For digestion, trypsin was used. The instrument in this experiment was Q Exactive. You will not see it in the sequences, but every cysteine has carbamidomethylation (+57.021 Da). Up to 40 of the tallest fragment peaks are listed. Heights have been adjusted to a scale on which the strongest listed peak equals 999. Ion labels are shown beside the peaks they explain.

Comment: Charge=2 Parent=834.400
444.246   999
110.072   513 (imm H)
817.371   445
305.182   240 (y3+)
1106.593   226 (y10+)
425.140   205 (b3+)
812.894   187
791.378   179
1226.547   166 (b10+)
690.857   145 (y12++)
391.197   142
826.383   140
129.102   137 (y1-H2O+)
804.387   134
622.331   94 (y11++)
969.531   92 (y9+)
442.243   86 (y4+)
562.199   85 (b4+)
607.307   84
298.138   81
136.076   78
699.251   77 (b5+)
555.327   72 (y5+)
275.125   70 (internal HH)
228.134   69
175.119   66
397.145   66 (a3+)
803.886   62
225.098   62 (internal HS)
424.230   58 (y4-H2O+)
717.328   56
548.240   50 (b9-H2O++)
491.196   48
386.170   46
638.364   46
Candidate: [Carbamyl]-EDHHHVESVLHSAK - 85%; alternatively anything else - 15%
Modifications: carbamylation on the N-terminus | Chemical formula: C70H106N24O24 | Intensity explained: 46% | Order not shown by the fragments: E1-D2, V6-V9, S12-K14